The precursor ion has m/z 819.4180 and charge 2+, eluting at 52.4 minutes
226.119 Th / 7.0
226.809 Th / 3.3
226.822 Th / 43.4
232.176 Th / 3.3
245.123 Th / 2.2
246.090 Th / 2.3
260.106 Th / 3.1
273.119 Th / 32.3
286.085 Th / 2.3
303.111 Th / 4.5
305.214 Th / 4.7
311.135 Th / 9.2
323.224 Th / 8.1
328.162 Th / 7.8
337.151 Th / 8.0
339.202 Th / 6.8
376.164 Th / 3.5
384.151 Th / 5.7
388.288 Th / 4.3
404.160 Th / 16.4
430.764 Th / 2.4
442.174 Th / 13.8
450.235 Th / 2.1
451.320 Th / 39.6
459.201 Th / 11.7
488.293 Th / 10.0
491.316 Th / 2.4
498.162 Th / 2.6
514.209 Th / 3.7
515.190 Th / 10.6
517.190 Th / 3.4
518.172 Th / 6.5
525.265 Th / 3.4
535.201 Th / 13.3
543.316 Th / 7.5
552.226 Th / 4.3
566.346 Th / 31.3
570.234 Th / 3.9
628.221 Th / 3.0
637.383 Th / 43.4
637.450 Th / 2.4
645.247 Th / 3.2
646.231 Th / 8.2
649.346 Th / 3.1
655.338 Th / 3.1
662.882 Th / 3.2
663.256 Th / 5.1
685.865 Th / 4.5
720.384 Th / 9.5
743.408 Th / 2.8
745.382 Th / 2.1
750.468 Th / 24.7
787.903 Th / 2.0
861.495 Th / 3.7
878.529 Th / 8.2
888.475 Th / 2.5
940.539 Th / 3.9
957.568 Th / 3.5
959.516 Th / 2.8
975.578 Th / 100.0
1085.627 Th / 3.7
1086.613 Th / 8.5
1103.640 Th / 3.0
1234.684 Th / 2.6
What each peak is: 975.58 is y6 | 637.38 is y3 | 451.32 is y1 | 273.12 is b3 | 566.35 is y2 | 750.47 is y4 | 404.16 is b4 | 535.20 is b5 | 488.29 is y6^2+ | 1086.61 is y7-NH3 | 878.53 is y5 | 646.23 is b6-NH3 | 543.32 is y7-H2O^2+ | 226.12 is int(QP) | 339.20 is int(PQL) | 518.17 is b5-NH3 | 663.26 is b6 | 305.21 is whole tag | 303.11 is int(GNM) | 861.50 is y5-NH3 | 1085.63 is y7-H2O | 376.16 is a4 | 957.57 is y6-H2O | 525.27 is int(PQLAD) | 517.19 is b5-H2O | 645.25 is b6-H2O | 260.11 is int(MQ) | 1103.64 is y7 | 1234.68 is y8 | 246.09 is int(NM) | 245.12 is a3
Top candidate: TGNMMQPQLADK[TMTpro]
Posterior probability: 0.99
Competing matches: -
Modifications: a TMTpro tag on K12
Formula: C62[13C]7H117N17[15N]2O22S2
Explained intensity: 68%
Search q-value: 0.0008
Measured neutral mass: 1636.821 Da

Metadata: The protease here was trypsin. Mass spectrometer: Orbitrap Fusion Lumos.